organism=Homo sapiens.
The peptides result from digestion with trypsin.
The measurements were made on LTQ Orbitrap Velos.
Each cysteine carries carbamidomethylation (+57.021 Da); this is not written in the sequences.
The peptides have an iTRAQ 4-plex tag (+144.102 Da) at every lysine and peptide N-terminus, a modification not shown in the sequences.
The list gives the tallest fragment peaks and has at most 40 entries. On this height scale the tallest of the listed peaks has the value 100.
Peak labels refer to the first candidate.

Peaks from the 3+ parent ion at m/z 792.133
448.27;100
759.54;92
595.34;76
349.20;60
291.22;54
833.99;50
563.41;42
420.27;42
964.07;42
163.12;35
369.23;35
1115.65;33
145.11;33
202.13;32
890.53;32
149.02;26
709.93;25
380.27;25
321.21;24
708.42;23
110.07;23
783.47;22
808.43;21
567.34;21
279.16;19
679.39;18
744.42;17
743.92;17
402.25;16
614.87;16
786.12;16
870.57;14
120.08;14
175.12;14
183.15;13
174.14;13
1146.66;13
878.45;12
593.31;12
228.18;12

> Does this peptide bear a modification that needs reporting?
No, there is none to report.

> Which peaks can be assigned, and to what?
y1 +K (291.22), y2 +K (563.41), y4 +PV (759.54), y4++ (380.27), y7 +EEE (1146.66), y8++ +K (709.93), y9++ +F (783.47), y10++ +T (833.99), y11++ +I (890.53), y12++ +F (964.07), b1 +G (202.13), b2 +F (349.20), b3 +V (448.27), b4 +F (595.34), b5 +I (708.42), b8++ +TFK (614.87), b9++ +E (679.39), b10++ +E (743.92), b11++ +E (808.43), y5-H2O (870.57), a1 (174.14), a2 (321.21), a3 (420.27), a4 (567.34), int KE (402.25), imm. F (120.08), whole tag (145.11), b10++ iso1 (744.42)

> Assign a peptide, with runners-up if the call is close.
#1 GFVFITFKEEEPVKK: 0.99

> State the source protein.
Heterogeneous nuclear ribonucleoprotein A/B (HNRNPAB, Q99729), residues 196 to 210.

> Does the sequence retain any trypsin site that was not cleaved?
The enzyme failed to cut after K8 and K14, giving a count of 2.

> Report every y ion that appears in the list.
y1, y2, y4, y7, y8, y9, y10, y11 and y12.

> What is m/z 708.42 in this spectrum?
That peak, m/z 708.42, is b5: the first 5 residues (GFVFI), charge 1+.